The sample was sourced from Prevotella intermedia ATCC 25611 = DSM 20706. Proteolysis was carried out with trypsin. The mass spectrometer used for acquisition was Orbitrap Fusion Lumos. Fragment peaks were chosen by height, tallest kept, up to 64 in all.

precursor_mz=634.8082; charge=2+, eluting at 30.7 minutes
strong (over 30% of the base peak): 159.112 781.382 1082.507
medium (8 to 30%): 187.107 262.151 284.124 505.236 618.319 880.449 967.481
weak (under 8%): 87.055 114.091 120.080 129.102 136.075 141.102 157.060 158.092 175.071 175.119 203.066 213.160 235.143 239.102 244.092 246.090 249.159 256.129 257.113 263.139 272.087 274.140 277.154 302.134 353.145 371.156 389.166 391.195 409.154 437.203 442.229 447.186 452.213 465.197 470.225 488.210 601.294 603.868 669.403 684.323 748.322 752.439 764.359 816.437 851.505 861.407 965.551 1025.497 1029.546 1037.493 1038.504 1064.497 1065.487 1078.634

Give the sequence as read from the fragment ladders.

The precursor appears at m/z 634.8082 with charge 2+; its neutral mass is 1267.602 Da.

y-ion series, C-terminus onward, starting at 19.018 (water plus a proton):
y1 175.119: +156.101 = R
y2 262.151: +87.032 = S
y3 391.195: +129.044 = E
y4 505.236: +114.041 = N
y5 618.319: +113.083 = L/I
y6 781.382: +163.063 = Y
y7 880.449: +99.067 = V
y8 967.481: +87.032 = S
y9 1082.507: +115.026 = possibly D
From the final y ion to the whole peptide (MH+): 186.10 = a gap that may be S + V (this step gives no order)

b series, N-terminal residue first, counted from a proton (1.007):
b2 187.107: +186.100 = a gap that may be S + V (this step gives no order)
b3 302.134: +115.027 = possibly D
b4 389.166: +87.032 = S

Putting the steps together: (186.100 Da)(115.027 Da)SVYLNESR. This is not a full sequence. Leu and Ile weigh the same, so both are written L.

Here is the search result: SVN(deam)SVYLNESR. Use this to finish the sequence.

- SV: calculated 186.100, observed 186.100
- N(deam): calculated 115.027, observed 115.027
Peptide mass: 1267.604 Da (calculated).

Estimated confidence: confident
Peak labels: 159.112 -> a2 | 1082.507 -> y9 | 781.382 -> y6 | 618.319 -> y5 | 187.107 -> b2 | 880.449 -> y7 | 505.236 -> y4 | 967.481 -> y8 | 262.151 -> y2 | 284.124 -> b3-H2O | 1065.487 -> y9-NH3 | 302.134 -> b3 | 203.066 -> int(N(deam)S) | 175.119 -> y1 | 391.195 -> y3 | 175.071 -> int(N(deam)S-CO) | 136.075 -> imm. Y | 371.156 -> b4-H2O | 1064.497 -> y9-H2O | 465.197 -> int(N(deam)SVY) | 235.143 -> int(VY-CO) | 263.139 -> int(VY) | 488.210 -> y4-NH3 | 249.159 -> int(YL-CO) | 764.359 -> y6-NH3 | 389.166 -> b4 | 87.055 -> imm. N | 601.294 -> y5-NH3 | 470.225 -> b5-H2O | 274.140 -> a3 | 277.154 -> int(YL) | 244.092 -> int(NE) | 158.092 -> y1-NH3